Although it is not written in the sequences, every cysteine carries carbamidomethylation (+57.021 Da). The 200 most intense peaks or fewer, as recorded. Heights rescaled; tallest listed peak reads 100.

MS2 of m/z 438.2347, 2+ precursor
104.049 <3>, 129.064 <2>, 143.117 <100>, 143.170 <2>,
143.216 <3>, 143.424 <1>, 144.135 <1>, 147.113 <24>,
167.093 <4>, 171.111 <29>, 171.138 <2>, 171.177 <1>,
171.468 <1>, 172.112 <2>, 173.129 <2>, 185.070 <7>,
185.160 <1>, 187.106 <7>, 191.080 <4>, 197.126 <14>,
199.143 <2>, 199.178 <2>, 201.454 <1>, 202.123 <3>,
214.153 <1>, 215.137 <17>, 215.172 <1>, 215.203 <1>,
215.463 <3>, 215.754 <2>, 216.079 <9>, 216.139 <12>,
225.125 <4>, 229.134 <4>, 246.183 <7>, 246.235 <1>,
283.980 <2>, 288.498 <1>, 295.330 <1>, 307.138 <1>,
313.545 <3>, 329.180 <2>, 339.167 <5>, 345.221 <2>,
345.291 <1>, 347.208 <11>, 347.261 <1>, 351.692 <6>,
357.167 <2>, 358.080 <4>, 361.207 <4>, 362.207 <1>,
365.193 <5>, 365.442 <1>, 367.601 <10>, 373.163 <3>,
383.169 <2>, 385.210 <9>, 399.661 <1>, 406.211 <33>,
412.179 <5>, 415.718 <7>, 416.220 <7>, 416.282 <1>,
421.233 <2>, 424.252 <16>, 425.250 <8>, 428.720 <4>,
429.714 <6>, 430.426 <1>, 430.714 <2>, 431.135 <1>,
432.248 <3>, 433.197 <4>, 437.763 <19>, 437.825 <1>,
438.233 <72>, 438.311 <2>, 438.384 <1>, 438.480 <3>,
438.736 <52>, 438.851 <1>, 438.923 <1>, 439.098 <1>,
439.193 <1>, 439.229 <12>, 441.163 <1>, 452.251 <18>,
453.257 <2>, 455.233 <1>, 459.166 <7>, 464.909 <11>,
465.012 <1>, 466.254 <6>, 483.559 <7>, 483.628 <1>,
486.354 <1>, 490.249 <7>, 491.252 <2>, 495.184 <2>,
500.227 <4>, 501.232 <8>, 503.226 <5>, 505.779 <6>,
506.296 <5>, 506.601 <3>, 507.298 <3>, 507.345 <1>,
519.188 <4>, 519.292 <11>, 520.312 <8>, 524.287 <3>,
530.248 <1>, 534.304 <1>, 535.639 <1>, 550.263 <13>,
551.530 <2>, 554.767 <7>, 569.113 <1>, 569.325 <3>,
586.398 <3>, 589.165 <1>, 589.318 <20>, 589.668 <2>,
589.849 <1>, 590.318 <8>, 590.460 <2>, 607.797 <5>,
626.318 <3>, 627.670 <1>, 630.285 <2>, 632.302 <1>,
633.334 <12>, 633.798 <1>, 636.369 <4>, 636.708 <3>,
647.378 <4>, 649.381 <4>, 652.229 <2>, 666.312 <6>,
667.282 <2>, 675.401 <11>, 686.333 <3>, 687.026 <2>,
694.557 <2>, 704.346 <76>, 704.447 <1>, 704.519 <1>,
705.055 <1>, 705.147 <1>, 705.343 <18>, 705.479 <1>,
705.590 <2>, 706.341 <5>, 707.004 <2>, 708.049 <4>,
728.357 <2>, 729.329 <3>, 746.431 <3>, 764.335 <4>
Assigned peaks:
147.11 → y(1)
307.14 → y(2)
406.21 → y(3)
519.29 → y(4)
633.33 → y(5)
746.43 → y(6)
569.33 → b(5)
225.13 → b(2)-H2O
339.17 → b(3)-H2O
452.25 → b(4)-H2O
215.14 → a(2)
329.18 → a(3)
429.71 → p-NH3^2+
438.23 → p^2+
453.26 → b(4)-H2O iso1
Peptide call: ELNIVCK
Chance of being right: 0.90
Runners-up: none found
Modified residues: only the fixed ones
Molecular formula: C37H66N10O12S
Calculated monoisotopic mass: 874.4582 Da
Mass error: -3.9 ppm
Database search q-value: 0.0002
Observed mass: 874.455 Da
Probable co-eluting peptide: GLDVEDVK, charge 2, m/z 437.73; its peaks: b(2) 171.11, y(3) 361.21, b(4) 385.21, y(4) 490.25, y(5) 589.32, y(6) 704.35

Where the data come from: Species of origin: Homo sapiens. Recorded for this sample: strain: HepaRG; material: differentiated HepaRG cells; genotype: vector control. The digesting enzyme was trypsin. The measurements were made on 6550 iFunnel Q-TOF LC/MS.